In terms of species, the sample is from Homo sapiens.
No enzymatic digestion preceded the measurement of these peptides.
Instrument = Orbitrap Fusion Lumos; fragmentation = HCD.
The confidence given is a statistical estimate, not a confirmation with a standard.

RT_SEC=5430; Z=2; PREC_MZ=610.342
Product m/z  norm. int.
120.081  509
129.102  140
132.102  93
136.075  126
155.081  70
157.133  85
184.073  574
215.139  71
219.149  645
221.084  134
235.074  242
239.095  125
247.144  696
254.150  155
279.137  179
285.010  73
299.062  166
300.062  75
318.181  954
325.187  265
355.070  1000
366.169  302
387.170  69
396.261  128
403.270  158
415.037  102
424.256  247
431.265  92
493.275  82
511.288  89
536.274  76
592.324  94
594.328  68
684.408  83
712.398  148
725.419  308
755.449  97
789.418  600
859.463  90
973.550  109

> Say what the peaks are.
120.081 [imm F]; 132.102 [y1]; 155.081 [internal-PG]; 215.139 [y2-CH4SO]; 219.149 [a2]; 235.074 [internal-SM(ox)]; 247.144 [b2]; 254.150 [internal-PGV]; 279.137 [y2]; 318.181 [b3]; 325.187 [internal-PGVA]; 366.169 [y3]; 403.270 [a4]; 424.256 [internal-PGVAV]; 431.265 [b4]; 511.288 [internal-PGVAVS]; 536.274 [y5]; 684.408 [b7]; 725.419 [y8-CH4SO]; 755.449 [b8]; 789.418 [y8]

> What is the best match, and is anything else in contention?
FVALPGVAVSM(ox)L 99%

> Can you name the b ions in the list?
b2, b3, b4, b7 and b8.

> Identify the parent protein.
Cytochrome c oxidase subunit 6A1, mitochondrial (COX6A1, P12074), residues 44 to 55.

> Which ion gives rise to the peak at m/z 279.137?
The m/z 279.137 peak is y2, meaning the last 2 residues (ML), charge 1+.